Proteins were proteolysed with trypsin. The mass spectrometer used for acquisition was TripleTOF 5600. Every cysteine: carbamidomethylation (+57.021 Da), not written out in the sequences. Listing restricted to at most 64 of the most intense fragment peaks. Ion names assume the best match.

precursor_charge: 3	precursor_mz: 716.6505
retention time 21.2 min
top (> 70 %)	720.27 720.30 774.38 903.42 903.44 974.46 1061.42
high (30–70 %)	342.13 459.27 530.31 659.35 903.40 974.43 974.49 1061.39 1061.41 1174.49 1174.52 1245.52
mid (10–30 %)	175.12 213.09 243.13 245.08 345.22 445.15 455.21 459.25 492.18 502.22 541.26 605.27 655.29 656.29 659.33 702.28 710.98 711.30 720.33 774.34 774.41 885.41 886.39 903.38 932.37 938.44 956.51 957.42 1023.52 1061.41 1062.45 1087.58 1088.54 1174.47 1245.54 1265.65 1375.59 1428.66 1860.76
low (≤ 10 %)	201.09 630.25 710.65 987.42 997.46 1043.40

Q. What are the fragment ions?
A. 175.12 (y1 +R), 345.22 (y3 +GL), 459.27 (y4 +N), 530.31 (y5 +A), 659.35 (y6 +E), 774.38 (y7 +D), 903.42 (y8 +E), 974.46 (y9 +A), 1428.66 (y13), 492.18 (b5), 605.27 (b6 +L), 720.30 (b7 +D), 932.37 (b9 +PD), 1061.41 (b10 +E), 1174.49 (b11 +L), 1245.52 (b12 +A), 1860.76 (b18), 885.41 (y8-H2O), 886.39 (y8-NH3), 957.42 (y9-NH3), 656.29 (b7-CH4SO), 702.28 (b7-H2O), 1043.40 (b10-H2O), 710.65 (p-H2O³⁺), 710.98 (p-NH3³⁺), 201.09 (internal-AE), 243.13 (internal-EL), 245.08 (internal-DE), 342.13 (internal-PDE), 455.21 (internal-ELDP), 655.29 (internal-PDELAE)

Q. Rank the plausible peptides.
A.
1) M(ox)ASGELDPDELAEDEANGLR (0.99)

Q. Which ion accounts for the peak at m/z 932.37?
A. mz=932.37; ion=b9; description=the first 9 residues (MASGELDPD), charge 1+

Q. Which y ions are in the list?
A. y1, y3, y4, y5, y6, y7, y8, y9 and y13.

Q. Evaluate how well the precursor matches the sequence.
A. We calculate m/z 716.6514, so the error is -1.3 ppm.